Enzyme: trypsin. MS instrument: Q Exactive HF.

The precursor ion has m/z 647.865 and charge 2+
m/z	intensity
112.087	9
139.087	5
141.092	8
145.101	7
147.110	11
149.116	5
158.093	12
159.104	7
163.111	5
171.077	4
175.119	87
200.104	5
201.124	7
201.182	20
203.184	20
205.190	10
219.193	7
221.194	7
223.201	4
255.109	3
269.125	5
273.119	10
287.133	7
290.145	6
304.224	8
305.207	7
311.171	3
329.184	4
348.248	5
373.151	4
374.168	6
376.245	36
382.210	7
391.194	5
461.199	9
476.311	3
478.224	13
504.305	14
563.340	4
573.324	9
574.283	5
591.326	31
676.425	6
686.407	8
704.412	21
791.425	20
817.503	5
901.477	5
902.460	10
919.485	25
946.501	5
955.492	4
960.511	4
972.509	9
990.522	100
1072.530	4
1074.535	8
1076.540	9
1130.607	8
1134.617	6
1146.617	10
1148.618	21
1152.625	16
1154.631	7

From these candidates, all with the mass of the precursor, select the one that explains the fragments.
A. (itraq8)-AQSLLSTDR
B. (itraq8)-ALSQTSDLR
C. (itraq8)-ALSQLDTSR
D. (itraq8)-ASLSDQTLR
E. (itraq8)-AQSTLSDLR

Best fit: A
Matched b and y ions per candidate: 10 for A, 4 for B, 6 for C, 3 for D and 5 for E.

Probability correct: 0.99
Ion assignments:
* 112.087 = R-NH3 immonium
* 158.093 = y1-NH3
* 175.119 = y1
* 201.124 = int SL
* 273.119 = y2-NH3
* 290.145 = y2
* 311.171 = int QSL-H2O
* 329.184 = int QSL
* 374.168 = y3-NH3
* 376.245 = b1
* 391.194 = y3
* 461.199 = y4-NH3
* 476.311 = a2
* 478.224 = y4
* 504.305 = b2
* 563.340 = a3
* 573.324 = b3-H2O
* 574.283 = y5-NH3
* 676.425 = a4
* 686.407 = b4-H2O
* 704.412 = b4
* 791.425 = y7
* 817.503 = b5
* 901.477 = y8-H2O
* 902.460 = y8-NH3
* 919.485 = y8